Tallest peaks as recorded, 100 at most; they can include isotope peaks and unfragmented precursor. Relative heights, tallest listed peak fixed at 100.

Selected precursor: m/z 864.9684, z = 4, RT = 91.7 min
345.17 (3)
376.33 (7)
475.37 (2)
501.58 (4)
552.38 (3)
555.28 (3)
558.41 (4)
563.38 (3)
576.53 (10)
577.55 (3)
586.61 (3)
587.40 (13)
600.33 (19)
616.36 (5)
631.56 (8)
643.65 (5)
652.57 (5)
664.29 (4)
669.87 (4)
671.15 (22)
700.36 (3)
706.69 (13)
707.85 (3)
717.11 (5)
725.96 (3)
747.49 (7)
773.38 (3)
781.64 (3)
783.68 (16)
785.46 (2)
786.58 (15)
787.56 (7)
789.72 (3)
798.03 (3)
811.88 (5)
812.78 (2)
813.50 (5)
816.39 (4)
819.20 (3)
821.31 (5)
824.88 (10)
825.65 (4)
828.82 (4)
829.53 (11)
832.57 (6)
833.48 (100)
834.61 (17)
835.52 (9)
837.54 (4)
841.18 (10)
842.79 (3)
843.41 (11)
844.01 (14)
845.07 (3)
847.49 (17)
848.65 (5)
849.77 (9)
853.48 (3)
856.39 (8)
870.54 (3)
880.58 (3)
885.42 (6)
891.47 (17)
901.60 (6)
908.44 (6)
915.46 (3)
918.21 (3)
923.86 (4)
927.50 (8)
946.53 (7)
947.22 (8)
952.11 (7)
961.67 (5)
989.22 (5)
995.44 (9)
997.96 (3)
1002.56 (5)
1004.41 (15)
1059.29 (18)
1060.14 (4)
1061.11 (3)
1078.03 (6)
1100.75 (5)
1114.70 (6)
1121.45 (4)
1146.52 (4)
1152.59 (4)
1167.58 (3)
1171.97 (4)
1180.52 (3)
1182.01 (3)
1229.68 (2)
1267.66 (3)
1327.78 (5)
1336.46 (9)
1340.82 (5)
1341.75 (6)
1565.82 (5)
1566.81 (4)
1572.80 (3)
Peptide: [TMT6plex]-RSEAEEAITSFN[Deamidated]GHK[TMT6plex]PPGSSEPITVK[TMT6plex]
Match confidence: 98%
Other candidates: none in contention
PTMs: a TMT 6/10/11-plex tag on the N-terminus, deamidation on N12, a TMT 6/10/11-plex tag on K15 and a TMT 6/10/11-plex tag on K26
Formula: C143[13C]12H249N36[15N]3O49
Theoretical neutral mass: 3455.8505 Da
Protein match: ELAV-like protein 1 (ELAVL1, Q15717)
Location: 157-182
Species: Homo sapiens
Assigned peaks: 671.15 (y11++), 1059.29 (b15++), 891.47 (b21+++), 783.68 (b12++), 1004.41 (y15++), 786.58 (y5), 587.40 (b14+++), 706.69 (b15+++), 576.53 (y3), 1336.46 (b21++), 849.77 (y12++), 631.56 (y14+++), 376.33 (y1), 787.56 (y5 isotope), 1340.82 (y11), 1565.82 (b12), 1566.81 (b12 isotope), 1146.52 (y9), 915.46 (y6), 577.55 (y3 isotope), 475.37 (y2)

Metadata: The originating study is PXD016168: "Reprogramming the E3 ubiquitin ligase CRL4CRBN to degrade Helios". Material from Homo sapiens was analysed. Experimental condition: run type: fraction series; strain: Jurkat; material: cells; health: T-cell acute lymphoblastic leukemia cell line; time: 4 hours; tmt channels: vehicle (DMSO) x3, ALV1 1 µM, ALV2 1 µM; fraction: 24. The digest was prepared with trypsin. Acquired on Orbitrap Fusion Lumos with CID. Fragment tolerance: 0.5 m/z.